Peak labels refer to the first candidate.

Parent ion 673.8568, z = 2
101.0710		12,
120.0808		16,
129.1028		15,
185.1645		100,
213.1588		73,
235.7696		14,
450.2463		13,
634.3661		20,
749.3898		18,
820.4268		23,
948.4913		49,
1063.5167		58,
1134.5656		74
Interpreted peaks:
| m/z | ion |
|---|---|
| 450.2463 | y4 |
| 634.3661 | y6 |
| 749.3898 | y7 |
| 820.4268 | y8 |
| 948.4913 | y10 |
| 1063.5167 | y11 |
| 1134.5656 | y12 |
| 213.1588 | b2 |
| 185.1645 | a2 |
| 120.0808 | F immonium |
Leading candidate: VLADGAADAIFAGR (99%)
Modifications: none | Intensity explained: 92% | Order not fixed by the main ion series: V1-L2, G5-A6, A9-I10, F11-R14

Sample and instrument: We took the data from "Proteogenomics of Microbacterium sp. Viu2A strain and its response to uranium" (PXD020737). Sample from Microbacterium sp. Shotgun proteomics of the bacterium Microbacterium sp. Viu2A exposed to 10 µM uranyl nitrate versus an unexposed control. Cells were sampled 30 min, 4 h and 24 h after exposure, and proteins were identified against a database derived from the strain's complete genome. Experimental condition: strain: Viu2A. The digest was prepared with trypsin. What were the spectra measured on? Q Exactive HF.